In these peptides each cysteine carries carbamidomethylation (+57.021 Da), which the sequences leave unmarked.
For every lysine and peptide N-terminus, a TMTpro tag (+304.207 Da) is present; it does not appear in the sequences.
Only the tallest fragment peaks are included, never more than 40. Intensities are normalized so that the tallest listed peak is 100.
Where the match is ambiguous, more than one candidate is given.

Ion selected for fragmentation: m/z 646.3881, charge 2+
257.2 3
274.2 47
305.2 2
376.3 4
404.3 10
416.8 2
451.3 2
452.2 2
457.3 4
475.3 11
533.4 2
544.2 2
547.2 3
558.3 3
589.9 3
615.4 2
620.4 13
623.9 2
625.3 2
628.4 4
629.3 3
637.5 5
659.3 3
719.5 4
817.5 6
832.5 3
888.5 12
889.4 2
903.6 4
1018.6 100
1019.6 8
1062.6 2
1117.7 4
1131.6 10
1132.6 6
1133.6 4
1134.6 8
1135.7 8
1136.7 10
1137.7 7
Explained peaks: 274.2 [y2+], 817.5 [y7+], 888.5 [y8+], 404.3 [b1+], 475.3 [b2+], 719.5 [b4+], 832.5 [b5+], 903.6 [b6+], 1018.6 [b7+], 1117.7 [b8+], 257.2 [y2-NH3+], 457.3 [b2-H2O+], 376.3 [a1+], 637.5 [precursor-H2O++], 889.4 [y8+ isotope], 1019.6 [b7+ isotope]
Sequences that fit:
1) VAPFLADVR | near certain, 99%
Modified residues: only the fixed ones; Elemental formula: C54[13C]7H99N13[15N]2O15; Bond coverage: 7 of 8; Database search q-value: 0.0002; Organism: Streptomyces formicae; Precursor neutral mass: 1290.762 Da; Order not fixed by the main ion series: P3-F4

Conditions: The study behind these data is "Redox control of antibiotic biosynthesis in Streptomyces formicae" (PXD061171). The sample was prepared from Streptomyces formicae. The sample: material: whole-cell biomass; medium: SFM agar; time: 5 days growth. The peptides come from proteins digested with trypsin. MS instrument: Orbitrap Eclipse | fragmentation: CID. MS2 resolution: low (0.5 m/z tolerance).